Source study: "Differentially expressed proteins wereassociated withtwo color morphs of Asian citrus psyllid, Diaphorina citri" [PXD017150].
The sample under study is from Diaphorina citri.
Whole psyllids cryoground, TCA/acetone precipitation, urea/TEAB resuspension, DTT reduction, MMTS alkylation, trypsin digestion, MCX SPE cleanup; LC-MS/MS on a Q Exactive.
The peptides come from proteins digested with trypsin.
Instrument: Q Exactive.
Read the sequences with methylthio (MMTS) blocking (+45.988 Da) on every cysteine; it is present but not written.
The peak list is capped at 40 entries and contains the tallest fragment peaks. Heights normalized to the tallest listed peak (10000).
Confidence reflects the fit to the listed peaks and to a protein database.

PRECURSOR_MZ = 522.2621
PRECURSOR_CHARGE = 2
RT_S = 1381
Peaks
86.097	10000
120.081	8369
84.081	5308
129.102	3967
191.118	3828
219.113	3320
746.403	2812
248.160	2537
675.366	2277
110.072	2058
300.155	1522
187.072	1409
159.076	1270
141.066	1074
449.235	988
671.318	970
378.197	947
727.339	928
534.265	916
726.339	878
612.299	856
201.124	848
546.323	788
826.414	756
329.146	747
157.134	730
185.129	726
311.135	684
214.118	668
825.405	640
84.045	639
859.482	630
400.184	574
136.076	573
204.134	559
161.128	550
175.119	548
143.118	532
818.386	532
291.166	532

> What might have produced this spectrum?
1. FAVNYASSGK	0.99

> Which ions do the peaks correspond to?
- y2, 204.134
- y3, 291.166
- y4, 378.197
- y5, 449.235
- y6, 612.299
- y7, 726.339
- y8, 825.405
- b2, 219.113
- y1-H2O, 129.102
- a2, 191.118
- imm K-NH3, 84.081
- imm F, 120.081
- imm Y, 136.076

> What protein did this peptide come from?
Probable pyruvate dehydrogenase E1 component subunit alpha, mitochondrial (LOC103511856, A0A3Q0IYK2), residues 126 to 135.

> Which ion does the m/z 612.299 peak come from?
The peak at m/z 612.299 is assigned to y6, which represents the last 6 residues (YASSGK), charge 1+.

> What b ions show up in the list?
b2.